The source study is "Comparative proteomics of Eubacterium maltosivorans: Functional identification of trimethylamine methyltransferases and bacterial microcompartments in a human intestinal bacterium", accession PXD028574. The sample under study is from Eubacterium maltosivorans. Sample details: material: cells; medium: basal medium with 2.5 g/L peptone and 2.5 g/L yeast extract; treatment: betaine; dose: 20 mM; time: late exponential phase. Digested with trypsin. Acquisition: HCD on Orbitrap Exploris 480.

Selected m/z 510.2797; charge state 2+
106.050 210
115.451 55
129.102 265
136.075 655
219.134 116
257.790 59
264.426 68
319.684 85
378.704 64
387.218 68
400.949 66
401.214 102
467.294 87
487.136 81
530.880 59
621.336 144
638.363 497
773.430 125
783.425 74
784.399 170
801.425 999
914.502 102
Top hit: KAGPLGNYLS
Confidence in the match: 0.80
Alternative assignments: other (prob. 0.20)
Observed mass: 1018.545 Da
Interpreted peaks: y1 at 106.050, immonium Y at 136.075, y2 at 219.134, b7^2 at 319.684, b8^2 at 401.214, b5 at 467.294, b7-NH3 at 621.336, b7 at 638.363, a8 at 773.430, b8-H2O at 783.425, b8-NH3 at 784.399, b8 at 801.425, b9 at 914.502